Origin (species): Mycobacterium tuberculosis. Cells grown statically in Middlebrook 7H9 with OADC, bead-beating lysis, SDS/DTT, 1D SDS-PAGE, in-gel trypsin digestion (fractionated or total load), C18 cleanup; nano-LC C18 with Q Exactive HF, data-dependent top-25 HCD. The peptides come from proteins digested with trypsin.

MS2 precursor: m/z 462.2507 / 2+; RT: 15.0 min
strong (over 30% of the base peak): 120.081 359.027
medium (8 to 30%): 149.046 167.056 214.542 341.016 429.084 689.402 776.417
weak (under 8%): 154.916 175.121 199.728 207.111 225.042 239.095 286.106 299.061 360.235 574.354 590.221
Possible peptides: {"FSDTIGKR": "99%"}
Modified residues: none
Mass error: -0.4 ppm
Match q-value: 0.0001
From protein: MCE-family protein MCE1C (mce1C, A0A654ZVJ4)
Protein positions: 182-189
Species: Mycobacterium tuberculosis
Measured neutral mass: 922.487 Da
Stretches of unproven order: D3-I5, G6-K7
Peak identities:
120.081  immonium F
175.121  y1
207.111  a2
360.235  y3
689.402  y6
776.417  y7